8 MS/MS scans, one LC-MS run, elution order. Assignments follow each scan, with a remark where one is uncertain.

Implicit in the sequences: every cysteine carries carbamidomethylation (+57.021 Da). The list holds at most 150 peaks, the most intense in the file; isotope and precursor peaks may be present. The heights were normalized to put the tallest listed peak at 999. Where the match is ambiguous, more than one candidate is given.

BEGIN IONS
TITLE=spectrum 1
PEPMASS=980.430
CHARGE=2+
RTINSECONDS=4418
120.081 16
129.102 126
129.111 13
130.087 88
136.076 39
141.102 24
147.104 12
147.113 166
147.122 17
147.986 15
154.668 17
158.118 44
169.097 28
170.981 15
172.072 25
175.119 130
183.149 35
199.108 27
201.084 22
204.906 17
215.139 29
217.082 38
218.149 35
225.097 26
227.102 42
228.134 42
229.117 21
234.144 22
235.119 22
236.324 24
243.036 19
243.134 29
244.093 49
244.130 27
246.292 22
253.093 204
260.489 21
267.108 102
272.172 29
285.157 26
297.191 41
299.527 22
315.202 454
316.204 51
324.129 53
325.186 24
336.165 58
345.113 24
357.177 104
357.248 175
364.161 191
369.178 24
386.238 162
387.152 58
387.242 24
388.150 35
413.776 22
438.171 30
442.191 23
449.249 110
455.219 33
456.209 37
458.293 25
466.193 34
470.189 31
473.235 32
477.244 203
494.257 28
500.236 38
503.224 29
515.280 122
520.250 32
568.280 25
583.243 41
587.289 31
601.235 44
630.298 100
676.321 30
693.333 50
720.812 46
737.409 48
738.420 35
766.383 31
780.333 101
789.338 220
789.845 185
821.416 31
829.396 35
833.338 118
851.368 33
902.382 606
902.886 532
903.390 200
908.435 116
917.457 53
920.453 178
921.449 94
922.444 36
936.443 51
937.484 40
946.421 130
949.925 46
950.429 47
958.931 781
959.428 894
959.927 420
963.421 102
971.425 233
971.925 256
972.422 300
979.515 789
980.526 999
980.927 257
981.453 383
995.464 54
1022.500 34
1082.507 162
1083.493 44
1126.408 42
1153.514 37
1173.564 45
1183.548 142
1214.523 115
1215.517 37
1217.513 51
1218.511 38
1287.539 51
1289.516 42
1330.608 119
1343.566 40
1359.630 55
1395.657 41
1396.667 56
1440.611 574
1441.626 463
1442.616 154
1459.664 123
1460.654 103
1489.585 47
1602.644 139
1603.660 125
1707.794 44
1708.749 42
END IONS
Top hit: (+43.01)-LPEHPEGGEPEDDEAPAK
How sure: near certain
Intensity explained: 32%
Species: Homo sapiens
Residues the ladder does not order: P2-E3, G7-E9, P10-D12
Assignments: 147.11 -> y1, 218.15 -> y2, 315.20 -> y3, 386.24 -> y4, 515.28 -> y5, 630.30 -> y6, 971.43 -> y9, 1214.52 -> y12, 1343.57 -> y13, 1440.61 -> y14, 720.81 -> y14++, 789.34 -> y15++, 902.38 -> y17++, 520.25 -> b4, 130.09 -> y1-NH3, 297.19 -> y3-H2O, 780.33 -> y15-H2O++, 129.10 -> a1, 244.09 -> EGG internal, 364.16 -> PEH internal, 369.18 -> EAPA internal, 470.19 -> PEGGE internal, 316.20 -> y3 iso1, 387.24 -> y4 iso1, 789.85 -> y15++ iso1, 902.89 -> y17++ iso1, 903.39 -> y17++ iso2, 1215.52 -> y12 iso1, 1441.63 -> y14 iso1

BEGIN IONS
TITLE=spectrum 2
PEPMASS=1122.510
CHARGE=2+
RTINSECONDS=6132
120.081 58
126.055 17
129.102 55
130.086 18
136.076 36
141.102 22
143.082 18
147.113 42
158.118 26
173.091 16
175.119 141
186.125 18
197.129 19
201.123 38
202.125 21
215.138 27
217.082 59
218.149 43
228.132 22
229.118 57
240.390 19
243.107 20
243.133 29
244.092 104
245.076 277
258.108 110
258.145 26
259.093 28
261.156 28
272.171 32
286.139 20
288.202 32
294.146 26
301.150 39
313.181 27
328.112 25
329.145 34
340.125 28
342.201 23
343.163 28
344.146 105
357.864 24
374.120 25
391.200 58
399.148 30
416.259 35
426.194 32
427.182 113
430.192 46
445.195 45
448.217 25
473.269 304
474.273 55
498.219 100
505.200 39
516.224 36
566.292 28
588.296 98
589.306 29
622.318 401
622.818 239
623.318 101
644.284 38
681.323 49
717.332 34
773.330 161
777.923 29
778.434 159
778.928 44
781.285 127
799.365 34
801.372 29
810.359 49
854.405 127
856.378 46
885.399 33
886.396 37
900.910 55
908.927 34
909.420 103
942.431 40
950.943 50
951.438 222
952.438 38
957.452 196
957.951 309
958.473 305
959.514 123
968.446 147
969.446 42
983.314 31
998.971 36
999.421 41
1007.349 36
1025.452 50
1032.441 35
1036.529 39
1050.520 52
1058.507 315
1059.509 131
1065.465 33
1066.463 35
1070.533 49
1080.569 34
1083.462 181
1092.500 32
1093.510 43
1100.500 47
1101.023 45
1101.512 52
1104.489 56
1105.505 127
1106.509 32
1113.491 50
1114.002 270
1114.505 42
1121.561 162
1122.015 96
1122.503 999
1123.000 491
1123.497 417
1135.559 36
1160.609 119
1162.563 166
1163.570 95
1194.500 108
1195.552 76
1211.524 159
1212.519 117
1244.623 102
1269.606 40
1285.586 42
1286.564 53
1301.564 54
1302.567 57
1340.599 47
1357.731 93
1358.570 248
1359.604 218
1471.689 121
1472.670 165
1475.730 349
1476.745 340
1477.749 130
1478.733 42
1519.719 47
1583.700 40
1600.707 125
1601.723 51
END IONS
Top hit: DQ(+0.98)VTAQEIFQDNHEDGPTAK
How sure: very likely
Intensity explained: 43%
Species: Homo sapiens
Residues the ladder does not order: D1-Q2, P17-T18
Assignments: 147.11 -> y1, 218.15 -> y2, 416.26 -> y4, 473.27 -> y5, 588.30 -> y6, 717.33 -> y7, 854.41 -> y8, 968.45 -> y9, 1083.46 -> y10, 1211.52 -> y11, 1358.57 -> y12, 1471.69 -> y13, 1600.71 -> y14, 950.94 -> y17++, 245.08 -> b2, 344.15 -> b3, 445.20 -> b4, 516.22 -> b5, 644.28 -> b6, 773.33 -> b7, 886.40 -> b8, 129.10 -> y1-H2O, 130.09 -> y1-NH3, 201.12 -> y2-NH3, 1065.47 -> y10-H2O, 1066.46 -> y10-NH3, 1194.50 -> y11-NH3, 1340.60 -> y12-H2O, 1583.70 -> y14-NH3, 856.38 -> y15-NH3++, 942.43 -> y17-NH3++, 427.18 -> b4-H2O, 498.22 -> b5-H2O, 217.08 -> a2, 1113.49 -> precursor-H2O++, 1114.00 -> precursor-NH3++, 1122.50 -> precursor++, 301.15 -> TAQ internal, 329.15 -> AQE internal, 399.15 -> EDGP internal, 430.19 -> TAQE internal, 505.20 -> FQDN internal, 120.08 -> Imm-F, 474.27 -> y5 iso1, 969.45 -> y9 iso1, 1114.51 -> precursor-NH3++ iso1, 1123.00 -> precursor++ iso1, 1123.50 -> precursor++ iso2, 1212.52 -> y11 iso1, 1601.72 -> y14 iso1

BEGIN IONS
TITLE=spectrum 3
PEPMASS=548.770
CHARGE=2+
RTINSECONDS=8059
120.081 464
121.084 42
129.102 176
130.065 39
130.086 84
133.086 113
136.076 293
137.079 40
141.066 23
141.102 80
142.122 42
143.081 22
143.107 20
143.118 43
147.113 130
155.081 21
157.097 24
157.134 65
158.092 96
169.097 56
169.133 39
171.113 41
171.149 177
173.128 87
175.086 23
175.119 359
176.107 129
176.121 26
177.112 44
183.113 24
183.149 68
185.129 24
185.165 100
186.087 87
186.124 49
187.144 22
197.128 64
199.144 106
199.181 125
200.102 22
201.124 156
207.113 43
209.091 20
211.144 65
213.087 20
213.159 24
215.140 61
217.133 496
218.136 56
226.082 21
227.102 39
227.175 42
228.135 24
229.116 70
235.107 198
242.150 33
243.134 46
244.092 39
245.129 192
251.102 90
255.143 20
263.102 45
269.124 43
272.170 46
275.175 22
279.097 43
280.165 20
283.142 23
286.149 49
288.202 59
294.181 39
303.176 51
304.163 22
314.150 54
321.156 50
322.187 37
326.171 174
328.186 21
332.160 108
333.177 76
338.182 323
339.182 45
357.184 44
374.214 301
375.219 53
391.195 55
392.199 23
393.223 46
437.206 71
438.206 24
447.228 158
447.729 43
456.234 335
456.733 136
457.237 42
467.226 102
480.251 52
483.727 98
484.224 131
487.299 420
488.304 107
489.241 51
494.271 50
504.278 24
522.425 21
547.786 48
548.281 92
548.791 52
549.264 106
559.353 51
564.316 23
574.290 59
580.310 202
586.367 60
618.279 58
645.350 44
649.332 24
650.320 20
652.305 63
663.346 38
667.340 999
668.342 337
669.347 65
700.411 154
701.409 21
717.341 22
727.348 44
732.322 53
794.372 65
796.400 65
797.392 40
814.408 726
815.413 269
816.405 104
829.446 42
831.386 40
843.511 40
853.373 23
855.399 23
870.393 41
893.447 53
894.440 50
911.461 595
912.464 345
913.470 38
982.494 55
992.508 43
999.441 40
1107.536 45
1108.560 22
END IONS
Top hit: (+43.01)-AAPFSLEYR
How sure: near certain
Intensity explained: 57%
Species: Homo sapiens
Residues the ladder does not order: none
Assignments: 175.12 -> y1, 338.18 -> y2, 467.23 -> y3, 580.31 -> y4, 667.34 -> y5, 814.41 -> y6, 911.46 -> y7, 456.23 -> y7++, 982.49 -> y8, 186.09 -> b2, 283.14 -> b3, 321.16 -> y2-NH3, 649.33 -> y5-H2O, 650.32 -> y5-NH3, 796.40 -> y6-H2O, 893.45 -> y7-H2O, 447.23 -> y7-H2O++, 158.09 -> a2, 255.14 -> a3, 141.10 -> AP-CO internal, 169.10 -> AP internal, 173.13 -> SL-CO internal, 183.11 -> SL-H2O internal, 201.12 -> SL internal, 207.11 -> FS-CO internal, 215.14 -> LE-CO internal, 217.13 -> PF-CO internal, 235.11 -> FS internal, 243.13 -> LE internal, 245.13 -> PF internal, 314.15 -> PFS-H2O internal, 332.16 -> PFS internal, 574.29 -> PFSLE internal, 120.08 -> Imm-F, 136.08 -> Imm-Y, 121.08 -> Imm-F iso1, 137.08 -> Imm-Y iso1, 176.12 -> y1 iso1, 218.14 -> PF-CO internal iso1, 339.18 -> y2 iso1, 447.73 -> y7-H2O++ iso1, 456.73 -> y7++ iso1, 457.24 -> y7++ iso2, 668.34 -> y5 iso1, 669.35 -> y5 iso2, 815.41 -> y6 iso1, 912.46 -> y7 iso1, 913.47 -> y7 iso2

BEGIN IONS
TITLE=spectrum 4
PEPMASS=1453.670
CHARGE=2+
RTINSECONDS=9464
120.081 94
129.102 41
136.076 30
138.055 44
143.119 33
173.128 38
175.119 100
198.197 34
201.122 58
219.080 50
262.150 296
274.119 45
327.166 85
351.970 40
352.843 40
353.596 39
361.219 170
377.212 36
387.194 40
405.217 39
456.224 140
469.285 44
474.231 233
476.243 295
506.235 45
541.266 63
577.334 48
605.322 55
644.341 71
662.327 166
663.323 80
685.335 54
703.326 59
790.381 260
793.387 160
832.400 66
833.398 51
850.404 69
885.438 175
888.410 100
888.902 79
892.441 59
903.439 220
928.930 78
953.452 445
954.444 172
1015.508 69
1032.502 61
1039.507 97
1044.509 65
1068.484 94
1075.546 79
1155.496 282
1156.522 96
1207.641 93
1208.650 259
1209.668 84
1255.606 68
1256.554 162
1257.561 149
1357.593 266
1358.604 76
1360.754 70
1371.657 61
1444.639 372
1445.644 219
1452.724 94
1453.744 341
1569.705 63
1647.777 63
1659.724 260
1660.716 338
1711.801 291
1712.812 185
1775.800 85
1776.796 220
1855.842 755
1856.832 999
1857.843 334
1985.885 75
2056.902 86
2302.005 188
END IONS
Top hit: SIFSGIGSTAEPVSQ(+0.98)STTSDYQWDVSR
How sure: near certain
Intensity explained: 54%
Species: Homo sapiens
Residues the ladder does not order: S1-I2, F3-I6, G7-T9, P12-V13, S14-Q15
Assignments: 175.12 -> y1, 262.15 -> y2, 361.22 -> y3, 476.24 -> y4, 662.33 -> y5, 790.38 -> y6, 953.45 -> y7, 1068.48 -> y8, 1155.50 -> y9, 1256.55 -> y10, 1357.59 -> y11, 1444.64 -> y12, 1660.72 -> y14, 1856.83 -> y16, 928.93 -> y16++, 1985.89 -> y17, 2056.90 -> y18, 2302.01 -> y21, 201.12 -> b2, 605.32 -> b6, 474.23 -> b5-H2O, 644.34 -> b7-H2O, 903.44 -> b10-H2O, 1032.50 -> b11-H2O, 173.13 -> a2, 577.33 -> a6, 120.08 -> Imm-F, 136.08 -> Imm-Y, 1257.56 -> y10 iso1, 1358.60 -> y11 iso1, 1445.64 -> y12 iso1, 1857.84 -> y16 iso1

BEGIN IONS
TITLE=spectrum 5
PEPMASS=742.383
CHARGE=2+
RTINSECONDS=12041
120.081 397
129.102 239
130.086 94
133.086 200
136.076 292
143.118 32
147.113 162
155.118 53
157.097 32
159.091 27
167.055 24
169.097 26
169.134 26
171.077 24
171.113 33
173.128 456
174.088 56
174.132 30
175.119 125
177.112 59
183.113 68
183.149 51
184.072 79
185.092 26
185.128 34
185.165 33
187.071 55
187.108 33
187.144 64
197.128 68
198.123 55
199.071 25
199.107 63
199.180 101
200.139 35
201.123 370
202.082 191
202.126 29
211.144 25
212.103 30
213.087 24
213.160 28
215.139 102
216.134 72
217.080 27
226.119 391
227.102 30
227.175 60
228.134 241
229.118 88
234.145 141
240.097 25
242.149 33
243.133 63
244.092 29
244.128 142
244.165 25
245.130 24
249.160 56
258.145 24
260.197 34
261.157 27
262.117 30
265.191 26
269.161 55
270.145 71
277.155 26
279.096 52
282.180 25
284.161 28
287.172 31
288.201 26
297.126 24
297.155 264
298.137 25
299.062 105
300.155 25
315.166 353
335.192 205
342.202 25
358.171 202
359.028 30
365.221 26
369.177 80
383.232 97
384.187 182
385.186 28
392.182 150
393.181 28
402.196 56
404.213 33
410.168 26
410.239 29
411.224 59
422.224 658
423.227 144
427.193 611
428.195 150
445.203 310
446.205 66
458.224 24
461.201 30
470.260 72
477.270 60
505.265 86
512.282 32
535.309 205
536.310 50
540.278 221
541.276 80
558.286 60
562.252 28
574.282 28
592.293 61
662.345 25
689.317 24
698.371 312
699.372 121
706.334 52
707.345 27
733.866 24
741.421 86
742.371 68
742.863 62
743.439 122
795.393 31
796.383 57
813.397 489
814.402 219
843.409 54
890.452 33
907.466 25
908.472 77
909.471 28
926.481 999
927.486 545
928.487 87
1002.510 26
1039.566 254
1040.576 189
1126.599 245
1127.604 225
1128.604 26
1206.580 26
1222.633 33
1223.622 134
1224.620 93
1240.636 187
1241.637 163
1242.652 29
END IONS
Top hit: (+43.01)-SINSILDYISTSK
How sure: near certain
Intensity explained: 74%
Species: Homo sapiens
Residues the ladder does not order: S1-I2
Assignments: 147.11 -> y1, 234.15 -> y2, 335.19 -> y3, 422.22 -> y4, 535.31 -> y5, 698.37 -> y6, 813.40 -> y7, 926.48 -> y8, 1039.57 -> y9, 1126.60 -> y10, 1240.64 -> y11, 244.13 -> b2, 358.17 -> b3, 445.20 -> b4, 558.29 -> b5, 129.10 -> y1-H2O, 130.09 -> y1-NH3, 404.21 -> y4-H2O, 795.39 -> y7-H2O, 908.47 -> y8-H2O, 1222.63 -> y11-H2O, 1223.62 -> y11-NH3, 226.12 -> b2-H2O, 427.19 -> b4-H2O, 540.28 -> b5-H2O, 216.13 -> a2, 733.87 -> precursor-NH3++, 173.13 -> SI-CO internal, 174.09 -> NS-CO internal, 183.11 -> SI-H2O internal, 184.07 -> NS-H2O internal, 199.18 -> IL-CO internal, 200.14 -> IN-CO internal, 201.12 -> SI internal, 202.08 -> NS internal, 227.18 -> IL internal, 228.13 -> IN internal, 229.12 -> LD internal, 249.16 -> YI-CO internal, 277.16 -> YI internal, 279.10 -> DY internal, 297.16 -> INS-H2O internal, 315.17 -> INS internal, 342.20 -> ILD internal, 392.18 -> LDY internal, 505.27 -> ILDY internal, 136.08 -> Imm-Y, 174.13 -> SI-CO internal iso1, 202.13 -> SI internal iso1, 245.13 -> b2 iso1, 423.23 -> y4 iso1, 428.20 -> b4-H2O iso1, 446.21 -> b4 iso1, 536.31 -> y5 iso1, 541.28 -> b5-H2O iso1, 699.37 -> y6 iso1, 814.40 -> y7 iso1, 909.47 -> y8-H2O iso1, 927.49 -> y8 iso1, 928.49 -> y8 iso2, 1040.58 -> y9 iso1, 1127.60 -> y10 iso1, 1128.60 -> y10 iso2, 1224.62 -> y11-NH3 iso1, 1241.64 -> y11 iso1

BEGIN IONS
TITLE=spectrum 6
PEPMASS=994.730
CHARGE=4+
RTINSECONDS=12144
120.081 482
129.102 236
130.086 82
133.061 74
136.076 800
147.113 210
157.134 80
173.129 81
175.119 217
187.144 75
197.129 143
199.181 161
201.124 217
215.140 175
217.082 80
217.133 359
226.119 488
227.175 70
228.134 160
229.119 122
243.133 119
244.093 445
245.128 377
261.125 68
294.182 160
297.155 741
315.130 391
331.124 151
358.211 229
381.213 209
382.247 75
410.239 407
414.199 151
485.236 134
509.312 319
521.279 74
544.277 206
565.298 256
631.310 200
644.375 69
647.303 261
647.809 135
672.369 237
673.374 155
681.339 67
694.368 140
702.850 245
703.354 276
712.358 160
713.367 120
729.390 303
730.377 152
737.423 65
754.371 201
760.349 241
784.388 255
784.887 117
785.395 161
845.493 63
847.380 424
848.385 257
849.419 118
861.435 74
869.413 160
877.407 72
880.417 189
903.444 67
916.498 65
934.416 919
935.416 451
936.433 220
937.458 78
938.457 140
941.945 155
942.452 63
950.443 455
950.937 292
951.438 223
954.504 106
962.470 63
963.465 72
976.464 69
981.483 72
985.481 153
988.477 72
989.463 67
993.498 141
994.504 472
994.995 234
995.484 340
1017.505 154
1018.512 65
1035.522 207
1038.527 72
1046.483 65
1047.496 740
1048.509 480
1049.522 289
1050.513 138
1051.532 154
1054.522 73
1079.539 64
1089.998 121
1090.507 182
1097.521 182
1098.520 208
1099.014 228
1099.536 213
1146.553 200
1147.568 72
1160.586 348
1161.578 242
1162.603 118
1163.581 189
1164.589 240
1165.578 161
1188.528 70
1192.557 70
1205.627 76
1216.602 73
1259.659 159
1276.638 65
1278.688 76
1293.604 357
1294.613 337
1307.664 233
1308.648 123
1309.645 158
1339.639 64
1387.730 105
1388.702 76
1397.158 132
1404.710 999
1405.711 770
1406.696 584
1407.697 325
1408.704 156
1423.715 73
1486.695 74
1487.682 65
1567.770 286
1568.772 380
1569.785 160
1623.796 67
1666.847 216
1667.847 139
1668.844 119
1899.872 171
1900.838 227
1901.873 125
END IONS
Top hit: DQAVAVQHSVEEITDNYPQAIVYPFIISSESYSFK via the M+1 peak
How sure: likely
Other contenders: DQAVAVQHSVEEITDNYPQ(+0.98)AIVYPFIISSESYSFK [long shot]
Species: Homo sapiens
Assignments (best match): 147.11 -> y1, 294.18 -> y2, 381.21 -> y3, 544.28 -> y4, 631.31 -> y5, 760.35 -> y6, 847.38 -> y7, 934.42 -> y8, 1047.50 -> y9, 1160.59 -> y10, 1307.66 -> y11, 1404.71 -> y12, 702.85 -> y12++, 1567.77 -> y13, 784.39 -> y13++, 1666.85 -> y14, 1038.53 -> y18++, 244.09 -> b2, 315.13 -> b3, 414.20 -> b4, 485.24 -> b5, 712.36 -> b7, 849.42 -> b8, 1035.52 -> b10, 1293.60 -> b12, 647.30 -> b12++, 1406.70 -> b13, 754.37 -> b14++, 1899.87 -> b17, 950.44 -> b17++, 1098.52 -> b20++, 129.10 -> y1-H2O, 130.09 -> y1-NH3, 981.48 -> y17-NH3++, 1276.64 -> y22-NH3++, 1623.80 -> y28-NH3++, 1017.51 -> b10-H2O, 1146.55 -> b11-H2O, 1388.70 -> b13-H2O, 1090.00 -> b20-NH3++, 173.13 -> IS-CO internal, 187.14 -> IT-CO internal, 197.13 -> IT-H2O internal, 199.18 -> II-CO internal, 201.12 -> IS internal, 215.14 -> IT internal, 217.08 -> TD internal, 217.13 -> PF-CO internal, 226.12 -> PQ internal, 227.18 -> II internal, 228.13 -> VQ internal, 229.12 -> VE internal, 243.13 -> EI internal, 245.13 -> PF internal, 261.13 -> YP internal, 297.16 -> PQA internal, 331.12 -> TDN internal, 358.21 -> PFI internal, 410.24 -> PQAI internal, 509.31 -> PQAIV internal, 521.28 -> YPFI internal, 672.37 -> PQAIVY internal, 120.08 -> Imm-F, 136.08 -> Imm-Y, 647.81 -> b12++ iso1, 673.37 -> PQAIVY internal iso1, 703.35 -> y12++ iso1, 713.37 -> b7 iso1, 784.89 -> y13++ iso1, 785.40 -> y13++ iso2, 848.39 -> y7 iso1, 935.42 -> y8 iso1, 950.94 -> b17++ iso1, 951.44 -> b17++ iso2, 1018.51 -> b10-H2O iso1, 1048.51 -> y9 iso1, 1090.51 -> b20-NH3++ iso1, 1099.01 -> b20++ iso1, 1294.61 -> b12 iso1, 1405.71 -> y12 iso1, 1407.70 -> b13 iso1, 1408.70 -> b13 iso2, 1568.77 -> y13 iso1, 1569.79 -> y13 iso2, 1667.85 -> y14 iso1, 1668.84 -> y14 iso2

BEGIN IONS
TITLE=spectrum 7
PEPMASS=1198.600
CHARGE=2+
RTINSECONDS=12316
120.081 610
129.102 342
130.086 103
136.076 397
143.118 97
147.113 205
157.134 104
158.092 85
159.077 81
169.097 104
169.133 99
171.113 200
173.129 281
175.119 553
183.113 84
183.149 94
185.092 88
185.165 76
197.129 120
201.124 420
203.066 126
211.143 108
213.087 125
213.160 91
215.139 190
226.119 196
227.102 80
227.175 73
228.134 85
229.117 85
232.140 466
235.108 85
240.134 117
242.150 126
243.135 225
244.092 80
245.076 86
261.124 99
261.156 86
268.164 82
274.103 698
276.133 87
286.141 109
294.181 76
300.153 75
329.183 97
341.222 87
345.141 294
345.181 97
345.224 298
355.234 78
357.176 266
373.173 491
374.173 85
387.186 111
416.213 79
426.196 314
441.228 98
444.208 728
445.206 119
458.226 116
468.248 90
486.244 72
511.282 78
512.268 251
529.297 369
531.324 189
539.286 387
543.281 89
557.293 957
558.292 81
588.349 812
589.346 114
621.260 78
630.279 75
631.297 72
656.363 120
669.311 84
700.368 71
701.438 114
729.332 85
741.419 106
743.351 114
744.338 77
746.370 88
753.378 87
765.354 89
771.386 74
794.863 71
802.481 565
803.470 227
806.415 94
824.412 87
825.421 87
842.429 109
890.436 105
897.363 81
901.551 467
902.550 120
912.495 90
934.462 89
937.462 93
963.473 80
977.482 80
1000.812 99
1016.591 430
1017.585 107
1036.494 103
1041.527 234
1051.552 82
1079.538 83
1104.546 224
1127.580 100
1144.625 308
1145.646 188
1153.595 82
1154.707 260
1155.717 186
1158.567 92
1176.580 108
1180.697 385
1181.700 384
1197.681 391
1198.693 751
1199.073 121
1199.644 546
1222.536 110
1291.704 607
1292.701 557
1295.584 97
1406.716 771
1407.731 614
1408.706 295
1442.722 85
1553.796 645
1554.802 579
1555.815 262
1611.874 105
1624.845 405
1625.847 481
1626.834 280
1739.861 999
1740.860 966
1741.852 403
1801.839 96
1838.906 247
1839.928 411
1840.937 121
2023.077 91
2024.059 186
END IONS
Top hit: SDAVALVDAFDFQDVTLGSVLGR via the M+1 peak
How sure: very likely
Intensity explained: 60%
Species: Homo sapiens
Residues the ladder does not order: S1-D2, S19-V20
Assignments: 175.12 -> y1, 232.14 -> y2, 345.22 -> y3, 531.32 -> y5, 588.35 -> y6, 701.44 -> y7, 802.48 -> y8, 901.55 -> y9, 1016.59 -> y10, 1144.63 -> y11, 1291.70 -> y12, 1406.72 -> y13, 1553.80 -> y14, 1624.85 -> y15, 1739.86 -> y16, 1838.91 -> y17, 2023.08 -> y19, 203.07 -> b2, 274.10 -> b3, 373.17 -> b4, 444.21 -> b5, 557.29 -> b6, 656.36 -> b7, 771.39 -> b8, 842.43 -> b9, 158.09 -> y1-NH3, 426.20 -> b5-H2O, 539.29 -> b6-H2O, 753.38 -> b8-H2O, 824.41 -> b9-H2O, 416.21 -> a5, 529.30 -> a6, 143.12 -> AV-CO internal, 171.11 -> AV internal, 173.13 -> VT-CO internal, 183.11 -> VT-H2O internal, 185.17 -> LV-CO internal, 197.13 -> TL-H2O internal, 201.12 -> VT internal, 213.16 -> LV internal, 215.14 -> TL internal, 242.15 -> AVA internal, 244.09 -> QD internal, 276.13 -> FQ internal, 286.14 -> DAV internal, 355.23 -> AVAL internal, 357.18 -> DAVA internal, 120.08 -> Imm-F, 374.17 -> b4 iso1, 558.29 -> b6 iso1, 825.42 -> b9-H2O iso1, 902.55 -> y9 iso1, 1017.59 -> y10 iso1, 1292.70 -> y12 iso1, 1407.73 -> y13 iso1, 1554.80 -> y14 iso1, 1555.82 -> y14 iso2, 1625.85 -> y15 iso1, 1740.86 -> y16 iso1, 1741.85 -> y16 iso2

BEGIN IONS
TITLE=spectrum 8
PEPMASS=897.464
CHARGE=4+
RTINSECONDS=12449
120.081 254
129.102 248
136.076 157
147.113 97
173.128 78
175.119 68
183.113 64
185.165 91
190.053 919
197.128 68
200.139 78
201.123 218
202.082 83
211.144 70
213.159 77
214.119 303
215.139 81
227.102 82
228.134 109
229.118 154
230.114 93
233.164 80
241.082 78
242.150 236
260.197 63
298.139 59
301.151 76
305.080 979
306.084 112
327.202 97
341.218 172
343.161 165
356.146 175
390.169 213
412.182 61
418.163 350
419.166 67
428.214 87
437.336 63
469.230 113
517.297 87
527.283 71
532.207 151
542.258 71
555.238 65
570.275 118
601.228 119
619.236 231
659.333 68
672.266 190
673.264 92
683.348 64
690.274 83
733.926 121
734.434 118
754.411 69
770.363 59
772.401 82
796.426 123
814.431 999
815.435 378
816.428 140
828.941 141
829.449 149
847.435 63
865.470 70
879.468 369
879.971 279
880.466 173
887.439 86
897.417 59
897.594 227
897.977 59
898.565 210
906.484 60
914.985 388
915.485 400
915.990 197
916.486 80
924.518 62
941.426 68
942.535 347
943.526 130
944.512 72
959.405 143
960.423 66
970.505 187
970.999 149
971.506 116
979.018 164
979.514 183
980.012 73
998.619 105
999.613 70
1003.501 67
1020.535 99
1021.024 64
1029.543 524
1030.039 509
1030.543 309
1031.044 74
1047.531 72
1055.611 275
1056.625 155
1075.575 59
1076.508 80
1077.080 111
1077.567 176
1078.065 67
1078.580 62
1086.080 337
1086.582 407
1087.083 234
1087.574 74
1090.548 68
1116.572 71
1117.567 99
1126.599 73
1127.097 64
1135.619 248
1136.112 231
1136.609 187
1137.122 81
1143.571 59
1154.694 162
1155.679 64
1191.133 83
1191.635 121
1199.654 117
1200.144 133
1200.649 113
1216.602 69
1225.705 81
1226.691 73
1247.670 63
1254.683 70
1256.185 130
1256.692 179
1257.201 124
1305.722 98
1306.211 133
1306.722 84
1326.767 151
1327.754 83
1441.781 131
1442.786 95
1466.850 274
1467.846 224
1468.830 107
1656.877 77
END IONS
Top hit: (+42.01)-M(+15.99)DLNSASTVVLQVLTQATSQDTAVLKPAEEQLK
How sure: near certain
Intensity explained: 73%
Species: Homo sapiens
Residues the ladder does not order: S7-V9, S19-Q20, P27-E29, E30-Q31
Assignments: 147.11 -> y1, 260.20 -> y2, 517.30 -> y4, 814.43 -> y7, 942.54 -> y8, 1055.61 -> y9, 1154.69 -> y10, 1225.71 -> y11, 1326.77 -> y12, 1441.78 -> y13, 1656.88 -> y15, 828.94 -> y15++, 879.47 -> y16++, 914.99 -> y17++, 979.02 -> y18++, 1029.54 -> y19++, 1086.08 -> y20++, 1135.62 -> y21++, 1199.65 -> y22++, 1256.19 -> y23++, 1305.72 -> y24++, 190.05 -> b1, 305.08 -> b2, 418.16 -> b3, 532.21 -> b4, 619.24 -> b5, 690.27 -> b6, 1076.51 -> b10, 129.10 -> y1-H2O, 796.43 -> y7-H2O, 924.52 -> y8-H2O, 906.48 -> y17-NH3++, 970.51 -> y18-NH3++, 1020.54 -> y19-H2O++, 1021.02 -> y19-NH3++, 1077.08 -> y20-H2O++, 1077.57 -> y20-NH3++, 1126.60 -> y21-H2O++, 1191.13 -> y22-NH3++, 1247.67 -> y23-NH3++, 241.08 -> b2-CH4SO, 555.24 -> b5-CH4SO, 601.23 -> b5-H2O, 672.27 -> b6-H2O, 959.41 -> b9-H2O, 390.17 -> a3, 173.13 -> TV-CO internal, 183.11 -> TV-H2O internal, 185.17 -> VL-CO internal, 197.13 -> LT-H2O internal, 200.14 -> LN-CO internal, 201.12 -> TV internal, 202.08 -> NS internal, 213.16 -> VL internal, 215.14 -> LT internal, 228.13 -> LN internal, 229.12 -> DL internal, 230.11 -> TQ internal, 242.15 -> LQ internal, 298.14 -> PAE internal, 301.15 -> TQA internal, 341.22 -> VLQ internal, 343.16 -> DLN internal, 306.08 -> b2 iso1, 419.17 -> b3 iso1, 673.26 -> b6-H2O iso1, 815.44 -> y7 iso1, 829.45 -> y15++ iso1, 879.97 -> y16++ iso1, 880.47 -> y16++ iso2, 915.49 -> y17++ iso1, 915.99 -> y17++ iso2, 916.49 -> y17++ iso3, 971.00 -> y18-NH3++ iso1, 971.51 -> y18-NH3++ iso2, 979.51 -> y18++ iso1, 980.01 -> y18++ iso2, 1030.04 -> y19++ iso1, 1030.54 -> y19++ iso2, 1031.04 -> y19++ iso3, 1078.07 -> y20-NH3++ iso1, 1086.58 -> y20++ iso1, 1087.08 -> y20++ iso2, 1127.10 -> y21-H2O++ iso1, 1136.11 -> y21++ iso1, 1136.61 -> y21++ iso2, 1191.64 -> y22-NH3++ iso1, 1256.69 -> y23++ iso1, 1257.20 -> y23++ iso2, 1442.79 -> y13 iso1

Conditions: The sample was taken from Homo sapiens. Conditions of this sample: run type: fraction series; strain: HEK293; material: cells; dose: 250 µg peptide; fraction: 01. Digestion of the proteins employed trypsin. Method used for fragmentation: HCD.